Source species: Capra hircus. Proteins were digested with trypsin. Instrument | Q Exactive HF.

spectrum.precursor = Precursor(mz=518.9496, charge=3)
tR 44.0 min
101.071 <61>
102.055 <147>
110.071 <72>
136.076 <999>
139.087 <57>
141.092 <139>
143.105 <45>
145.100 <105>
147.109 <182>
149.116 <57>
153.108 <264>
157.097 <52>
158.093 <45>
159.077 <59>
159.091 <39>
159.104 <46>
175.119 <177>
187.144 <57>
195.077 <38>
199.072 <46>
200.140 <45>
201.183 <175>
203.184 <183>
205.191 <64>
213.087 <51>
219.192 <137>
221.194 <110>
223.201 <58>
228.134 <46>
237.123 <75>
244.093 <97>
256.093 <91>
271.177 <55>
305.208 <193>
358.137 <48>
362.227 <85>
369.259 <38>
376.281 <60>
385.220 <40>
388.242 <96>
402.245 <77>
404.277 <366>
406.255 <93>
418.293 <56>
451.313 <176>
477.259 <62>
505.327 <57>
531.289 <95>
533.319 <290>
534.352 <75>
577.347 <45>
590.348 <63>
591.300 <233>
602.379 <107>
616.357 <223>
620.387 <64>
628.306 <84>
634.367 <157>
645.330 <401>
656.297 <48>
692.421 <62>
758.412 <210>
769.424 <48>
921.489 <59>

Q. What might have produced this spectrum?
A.
* (+304.21)-VETYLNENLR (confident, 99%)

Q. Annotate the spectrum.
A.
- 175.119: y1
- 402.245: y3
- 531.289: y4
- 645.330: y5
- 758.412: y6
- 921.489: y7
- 404.277: b1
- 533.319: b2
- 634.367: b3
- 158.093: y1-NH3
- 271.177: y2-NH3
- 385.220: y3-NH3
- 628.306: y5-NH3
- 616.357: b3-H2O
- 376.281: a1
- 505.327: a2
- 200.140: internal LN-CO
- 228.134: internal LN
- 244.093: internal NE
- 358.137: internal NEN
- 102.055: E immonium
- 136.076: Y immonium

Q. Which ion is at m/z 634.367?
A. The ion b3 gives the peak at m/z 634.367; it corresponds to the first 3 residues (VET), charge 1+.

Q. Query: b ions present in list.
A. b1, b2 and b3.

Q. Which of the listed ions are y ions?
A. y1, y3, y4, y5, y6 and y7.

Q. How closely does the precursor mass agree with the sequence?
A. Theoretical m/z 518.9525; mass error -5.6 ppm.